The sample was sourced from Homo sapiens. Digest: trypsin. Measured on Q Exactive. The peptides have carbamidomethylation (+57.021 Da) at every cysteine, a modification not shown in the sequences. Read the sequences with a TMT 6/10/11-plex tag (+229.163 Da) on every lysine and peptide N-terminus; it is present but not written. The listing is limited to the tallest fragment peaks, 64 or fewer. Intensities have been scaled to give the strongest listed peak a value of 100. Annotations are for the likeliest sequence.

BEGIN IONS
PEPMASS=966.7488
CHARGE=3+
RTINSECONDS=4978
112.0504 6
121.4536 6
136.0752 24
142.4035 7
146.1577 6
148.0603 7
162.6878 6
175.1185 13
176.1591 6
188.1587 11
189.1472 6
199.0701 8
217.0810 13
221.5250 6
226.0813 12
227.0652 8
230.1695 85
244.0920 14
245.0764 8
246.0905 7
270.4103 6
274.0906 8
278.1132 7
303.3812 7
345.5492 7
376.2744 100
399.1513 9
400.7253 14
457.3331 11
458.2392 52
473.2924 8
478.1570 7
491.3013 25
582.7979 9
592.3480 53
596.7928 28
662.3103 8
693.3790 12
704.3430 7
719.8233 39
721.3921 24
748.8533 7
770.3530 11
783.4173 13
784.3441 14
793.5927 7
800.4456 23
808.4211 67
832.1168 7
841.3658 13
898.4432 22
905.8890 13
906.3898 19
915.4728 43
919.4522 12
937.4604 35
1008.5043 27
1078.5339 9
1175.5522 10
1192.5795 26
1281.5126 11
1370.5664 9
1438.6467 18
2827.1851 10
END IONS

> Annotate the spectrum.
y1 at 376.2744; whole tag at 230.1695; y3 at 592.3480; b6++ at 458.2392; b6 at 915.4728; b10++ at 719.8233; b8++ at 596.7928; b8 at 1192.5795; y2 at 491.3013; Y immonium at 136.0752; y4 at 721.3921; b5 at 800.4456; b6-NH3 at 898.4432; b13++ isotope at 906.3898; b10 at 1438.6467; int(EN) at 244.0920; b11++ at 784.3441; b5++ at 400.7253; b12++ at 841.3658; int(TD) at 217.0810; b5-NH3 at 783.4173; b13++ at 905.8890; y6-H3PO4 at 919.4522; int(EN-H2O) at 226.0813; b8-NH3 at 1175.5522; b7 at 1078.5339; int(ED) at 245.0764; y2-H2O at 473.2924; int(ED-H2O) at 227.0652; b9++ at 662.3103; int(TD-H2O) at 199.0701; int(NM) at 246.0905; int(YN) at 278.1132

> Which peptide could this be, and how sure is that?
LRGEDDYNMDENEAES(ph)ETDK (very strong)

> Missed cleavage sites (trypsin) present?
Yes: after R2 (1 in all).

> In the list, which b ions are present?
b5, b6, b7, b8, b9, b10, b11, b12 and b13.

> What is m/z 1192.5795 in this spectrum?
m/z 1192.5795 represents b8, namely the first 8 residues (LRGEDDYN), charge 1+.

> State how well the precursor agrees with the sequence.
The calculated m/z is 966.7511, so the error is -2.4 ppm.